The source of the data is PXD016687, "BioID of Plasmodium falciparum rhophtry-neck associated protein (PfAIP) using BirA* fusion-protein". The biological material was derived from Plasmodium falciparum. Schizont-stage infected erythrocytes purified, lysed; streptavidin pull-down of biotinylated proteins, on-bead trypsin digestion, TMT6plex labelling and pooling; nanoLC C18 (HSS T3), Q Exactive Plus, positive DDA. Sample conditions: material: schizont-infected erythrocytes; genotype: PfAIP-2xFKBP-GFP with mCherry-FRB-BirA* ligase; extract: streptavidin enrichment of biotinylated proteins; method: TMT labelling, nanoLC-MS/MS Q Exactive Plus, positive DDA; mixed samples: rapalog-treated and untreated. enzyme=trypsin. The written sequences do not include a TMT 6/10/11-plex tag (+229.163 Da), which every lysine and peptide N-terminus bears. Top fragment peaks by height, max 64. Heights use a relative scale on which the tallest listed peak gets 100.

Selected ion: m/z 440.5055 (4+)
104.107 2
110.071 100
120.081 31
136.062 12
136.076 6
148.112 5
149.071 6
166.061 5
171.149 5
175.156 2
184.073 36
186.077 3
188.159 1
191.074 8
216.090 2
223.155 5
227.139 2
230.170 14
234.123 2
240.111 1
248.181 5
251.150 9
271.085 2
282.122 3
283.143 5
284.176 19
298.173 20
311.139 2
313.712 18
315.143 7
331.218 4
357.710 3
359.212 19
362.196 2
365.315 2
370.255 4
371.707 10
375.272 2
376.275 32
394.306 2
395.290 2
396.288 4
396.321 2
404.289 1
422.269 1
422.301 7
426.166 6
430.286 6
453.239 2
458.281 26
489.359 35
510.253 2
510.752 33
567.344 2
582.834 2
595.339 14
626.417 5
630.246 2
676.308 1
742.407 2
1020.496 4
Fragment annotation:
- 376.28: y1 +K
- 489.36: y2 +L
- 626.42: y3 +H
- 313.71: y3++
- 370.26: y4++ +I
- 582.83: y7++ +FYD
- 359.21: b1 +E
- 458.28: b2 +V
- 595.34: b3 +H
- 298.17: b3++
- 742.41: b4 +F
- 371.71: b4++
- 453.24: b5++ +Y
- 1020.50: b6 +D
- 510.75: b6++
- 331.22: a1
- 430.29: a2
- 567.34: a3
- 223.16: int(IH-CO)
- 251.15: int(IH)
- 283.14: int(FY-CO)
- 311.14: int(FY)
- 426.17: int(FYD)
- 110.07: imm(H)
- 120.08: imm(F)
- 136.08: imm(Y)
- 230.17: cleaved tag
Best match: EVHFYDIHLK (very strong)
Modified residues: only the fixed ones; Formula: C78[13C]8H129N17[15N]2O20; Monoisotopic mass: 1757.9870 Da; Error: +3.3 ppm; Explained intensity: 72%; Bonds covered: 9 of 9; Protein match: Pre-mRNA-splicing factor SYF1, putative (PF3D7_1235900, A0A144A2S8); Residues the ladder does not order: none